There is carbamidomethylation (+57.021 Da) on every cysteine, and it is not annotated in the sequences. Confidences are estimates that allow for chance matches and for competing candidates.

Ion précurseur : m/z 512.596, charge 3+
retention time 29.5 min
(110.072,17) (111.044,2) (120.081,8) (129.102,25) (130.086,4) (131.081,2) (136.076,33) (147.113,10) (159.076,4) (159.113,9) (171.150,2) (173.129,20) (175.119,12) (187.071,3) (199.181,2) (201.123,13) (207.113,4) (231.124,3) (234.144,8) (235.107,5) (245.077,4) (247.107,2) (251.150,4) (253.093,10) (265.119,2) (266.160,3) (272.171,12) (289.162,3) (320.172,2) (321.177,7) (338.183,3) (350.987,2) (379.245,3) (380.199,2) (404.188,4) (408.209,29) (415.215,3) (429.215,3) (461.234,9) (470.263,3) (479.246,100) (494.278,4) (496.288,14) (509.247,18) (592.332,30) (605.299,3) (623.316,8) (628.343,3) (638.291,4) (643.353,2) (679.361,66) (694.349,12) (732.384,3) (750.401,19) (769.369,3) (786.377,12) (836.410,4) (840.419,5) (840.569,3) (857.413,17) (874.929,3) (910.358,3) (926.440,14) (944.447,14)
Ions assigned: 147.11 (y1 +K) | 234.14 (y2 +S) | 321.18 (y3 +S) | 408.21 (y4 +S) | 479.25 (y5 +A) | 592.33 (y6 +I) | 679.36 (y7 +S) | 750.40 (y8 +A) | 266.16 (b2 +KH) | 379.25 (b3 +L) | 494.28 (b4 +D) | 623.32 (b5 +E) | 786.38 (b6 +Y) | 857.41 (b7 +A) | 429.22 (b7++) | 944.45 (b8 +S) | 129.10 (y1-H2O) | 130.09 (y1-NH3) | 461.23 (y5-H2O) | 231.12 (y5-H2O++) | 732.38 (y8-H2O) | 605.30 (b5-H2O) | 926.44 (b8-H2O) | 131.08 (internal AS-CO) | 159.08 (internal AS) | 173.13 (internal SI-CO) | 201.12 (internal SI) | 207.11 (internal YA-CO) | 235.11 (internal YA) | 245.08 (internal DE) | 251.15 (internal HL) | 110.07 (imm. H) | 136.08 (imm. Y)
Best match: KHLDEYASIASSSK
Posterior probability: 99%
PTMs: none
Chemical formula: C66H106N18O24
Monoisotopic mass: 1534.7627 Da
Explained intensity: 76%
Source protein: Lysophosphatidylcholine acyltransferase 2 (LPCAT2, Q7L5N7)
Location: 362-375
Protein's organism: Homo sapiens
Precursor neutral mass: 1534.766 Da
Residues the ladder does not order: K1-H2

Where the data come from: The sample was taken from Homo sapiens. Proteins were cut into peptides with trypsin. Spectra were acquired by HCD fragmentation.